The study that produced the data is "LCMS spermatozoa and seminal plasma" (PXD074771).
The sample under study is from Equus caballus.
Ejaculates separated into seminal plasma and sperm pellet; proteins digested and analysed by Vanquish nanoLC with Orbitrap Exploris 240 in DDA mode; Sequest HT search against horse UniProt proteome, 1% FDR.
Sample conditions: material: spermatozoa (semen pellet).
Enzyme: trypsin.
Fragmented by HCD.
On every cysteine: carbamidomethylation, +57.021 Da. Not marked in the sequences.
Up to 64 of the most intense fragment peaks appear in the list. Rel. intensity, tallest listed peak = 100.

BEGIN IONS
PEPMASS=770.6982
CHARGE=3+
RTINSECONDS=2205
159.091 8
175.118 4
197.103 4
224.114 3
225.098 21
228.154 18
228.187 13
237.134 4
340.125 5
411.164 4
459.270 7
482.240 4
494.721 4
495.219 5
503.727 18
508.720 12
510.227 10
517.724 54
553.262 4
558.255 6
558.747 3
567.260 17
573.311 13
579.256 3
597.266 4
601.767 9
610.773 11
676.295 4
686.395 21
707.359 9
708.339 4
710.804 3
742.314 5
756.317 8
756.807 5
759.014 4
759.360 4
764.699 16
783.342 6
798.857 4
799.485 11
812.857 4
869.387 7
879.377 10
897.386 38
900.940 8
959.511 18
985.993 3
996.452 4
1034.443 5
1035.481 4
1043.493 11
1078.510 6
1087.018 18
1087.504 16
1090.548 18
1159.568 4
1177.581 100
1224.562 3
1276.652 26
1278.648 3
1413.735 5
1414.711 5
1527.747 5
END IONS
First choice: HSDAVSWNHVSMCILNGGGIR
Est. probability: 99%
PTMs: only the fixed ones | Chemical formula: C97H152N32O30S2 | Calculated monoisotopic mass: 2309.0794 Da | Intensity explained: 80% | Bond coverage: 17 of 20 | Measured neutral mass: 2309.073 Da
Fragment matches: 159.09: imm W, 175.12: y1, 197.10: a2, 225.10: b2, 237.13: int. HV, 340.13: b3, 411.16: b4, 459.27: y5, 508.72: b9-H2O(2+), 510.23: b5, 517.72: b9(2+), 558.26: b10-H2O(2+), 558.75: b10-NH3(2+), 567.26: b10(2+), 573.31: y6, 579.26: b6-H2O, 597.27: b6, 601.77: b11-H2O(2+), 610.77: b11(2+), 676.30: b12(2+), 686.40: y7, 707.36: y13(2+), 756.32: b13(2+), 764.70: prec-H2O(3+), 783.34: b7, 799.49: y8, 812.86: b14(2+), 869.39: b15(2+), 879.38: b8-H2O, 897.39: b8, 900.94: y16(2+), 959.51: y9, 985.99: y18(2+), 1034.44: b9, 1043.49: y19(2+), 1078.51: y20-NH3(2+), 1087.02: y20(2+), 1090.55: y10, 1159.57: y11-H2O, 1177.58: y11, 1276.65: y12, 1527.75: y14